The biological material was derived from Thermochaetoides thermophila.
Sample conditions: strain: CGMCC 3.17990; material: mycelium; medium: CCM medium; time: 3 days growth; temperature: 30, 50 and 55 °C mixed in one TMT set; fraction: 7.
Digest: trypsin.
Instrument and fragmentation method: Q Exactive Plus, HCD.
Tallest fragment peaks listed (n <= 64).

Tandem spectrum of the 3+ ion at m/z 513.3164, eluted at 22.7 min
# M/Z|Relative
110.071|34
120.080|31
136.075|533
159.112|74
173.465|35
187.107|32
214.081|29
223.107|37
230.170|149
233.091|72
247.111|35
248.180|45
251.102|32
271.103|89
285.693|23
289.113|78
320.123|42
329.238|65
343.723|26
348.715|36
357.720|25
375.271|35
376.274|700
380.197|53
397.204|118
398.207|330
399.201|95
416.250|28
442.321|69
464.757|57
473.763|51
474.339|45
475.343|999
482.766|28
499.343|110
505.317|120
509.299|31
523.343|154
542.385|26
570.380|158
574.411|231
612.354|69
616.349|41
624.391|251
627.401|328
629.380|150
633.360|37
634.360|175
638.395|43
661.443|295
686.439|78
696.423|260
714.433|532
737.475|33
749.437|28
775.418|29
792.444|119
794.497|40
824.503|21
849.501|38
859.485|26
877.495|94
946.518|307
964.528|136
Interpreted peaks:
376.274: y1 +K[+229.1629]
475.343: y2 +V
574.411: y3 +V
661.443: y4 +S
824.503: y5 +Y
329.238: b1 +[+229.1629]-V
442.321: b2 +L
499.343: b3 +G
570.380: b4 +A
627.401: b5 +G
714.433: b6 +S
877.495: b7 +Y
964.528: b8 +S
696.423: b6-H2O
859.485: b7-H2O
946.518: b8-H2O
542.385: a4
686.439: a6
849.501: a7
159.112: int SV-CO
187.107: int SV
223.107: int SY-CO
233.091: int SY-H2O
251.102: int SY
136.075: imm Y
230.170: whole tag
Peptide: [+229.1629]-VLGAGSYSVVK[+229.1629] (confidence 99%)
Formula: C65[13C]8H122N14[15N]2O19; Calculated monoisotopic mass: 1536.9281 Da; Precursor error: -0.5 ppm; Explained intensity: 67%; Bond coverage: 10 of 10; Protein match: Calcium/calmodulin dependent protein kinase-like protein (CTHT_0016150, G0S266); Residues: 25-35; Protein's organism: Chaetomium thermophilum; Observed mass: 1536.927 Da; Order taken from the database: none